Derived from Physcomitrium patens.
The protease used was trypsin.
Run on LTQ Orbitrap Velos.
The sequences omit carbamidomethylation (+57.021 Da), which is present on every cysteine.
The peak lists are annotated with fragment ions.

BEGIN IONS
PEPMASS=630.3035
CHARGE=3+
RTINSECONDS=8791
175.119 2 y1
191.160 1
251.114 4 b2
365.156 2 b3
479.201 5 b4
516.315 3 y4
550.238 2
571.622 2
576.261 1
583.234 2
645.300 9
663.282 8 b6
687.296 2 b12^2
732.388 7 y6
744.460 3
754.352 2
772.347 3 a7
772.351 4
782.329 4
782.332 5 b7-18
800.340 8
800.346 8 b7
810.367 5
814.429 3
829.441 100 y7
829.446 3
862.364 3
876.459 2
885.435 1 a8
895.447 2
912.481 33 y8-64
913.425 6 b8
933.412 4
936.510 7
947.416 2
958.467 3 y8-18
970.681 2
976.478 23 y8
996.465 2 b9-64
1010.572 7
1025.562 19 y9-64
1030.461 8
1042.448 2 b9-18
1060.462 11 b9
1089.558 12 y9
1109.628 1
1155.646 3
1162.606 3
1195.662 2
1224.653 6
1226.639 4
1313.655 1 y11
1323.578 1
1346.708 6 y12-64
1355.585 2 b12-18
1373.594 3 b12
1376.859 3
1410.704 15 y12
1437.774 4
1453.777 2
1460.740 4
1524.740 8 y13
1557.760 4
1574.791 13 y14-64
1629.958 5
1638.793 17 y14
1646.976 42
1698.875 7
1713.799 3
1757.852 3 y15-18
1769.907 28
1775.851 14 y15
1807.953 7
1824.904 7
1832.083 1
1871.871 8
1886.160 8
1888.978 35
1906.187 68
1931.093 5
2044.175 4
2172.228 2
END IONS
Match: (ac)-AHNNPSHLM(ox)PSELIDR
Estimated probability: 99%
Modified residues: acetylation on the N-terminus and oxidation on M9 | Molecular formula: C79H125N25O27S | Bond coverage: 12 of 15 | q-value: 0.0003 | Measured neutral mass: 1887.889 Da